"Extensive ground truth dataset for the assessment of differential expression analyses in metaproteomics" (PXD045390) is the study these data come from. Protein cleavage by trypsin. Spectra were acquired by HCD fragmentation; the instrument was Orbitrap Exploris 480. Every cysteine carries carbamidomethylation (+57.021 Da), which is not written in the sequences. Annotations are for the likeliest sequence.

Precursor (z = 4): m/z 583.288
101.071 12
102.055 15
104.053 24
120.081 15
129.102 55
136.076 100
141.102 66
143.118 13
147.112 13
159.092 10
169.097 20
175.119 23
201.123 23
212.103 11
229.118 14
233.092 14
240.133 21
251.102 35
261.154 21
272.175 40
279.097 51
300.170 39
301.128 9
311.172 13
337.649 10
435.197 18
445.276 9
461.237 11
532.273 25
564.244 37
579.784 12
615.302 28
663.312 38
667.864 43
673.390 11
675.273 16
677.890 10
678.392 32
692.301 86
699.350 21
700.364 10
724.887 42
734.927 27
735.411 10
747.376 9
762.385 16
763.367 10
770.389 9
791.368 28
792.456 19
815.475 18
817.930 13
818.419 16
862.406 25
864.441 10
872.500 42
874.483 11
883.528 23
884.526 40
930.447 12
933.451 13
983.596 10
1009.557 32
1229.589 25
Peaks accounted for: 175.119 y(1)+, 435.197 y(3)+, 564.244 y(4)+, 692.301 y(5)+, 791.368 y(6)+, 862.406 y(7)+, 933.451 y(8)+, 930.447 b(8)+, 579.784 b(10)++, 1229.589 b(11)+, 615.302 b(11)++, 699.350 b(13)++, 770.389 b(15)++, 675.273 y(5)-NH3+, 337.649 y(5)-H2O++, 240.133 int. APA, 311.172 int. APAA, 101.071 Imm-Q, 102.055 Imm-E, 104.053 Imm-M, 136.076 Imm-Y
Likeliest peptide: KAHYALMDIDAPAAAVQEMER
Reliability: near certain
Modifications: none
Theoretical neutral mass: 2329.1195 Da
Share of listed intensity explained: 36%
Bond coverage: 10 of 20
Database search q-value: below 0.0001
Neutral mass: 2329.123 Da
Residues the ladder does not order: K1-D8, I9-D10, P12-A13, M19-E20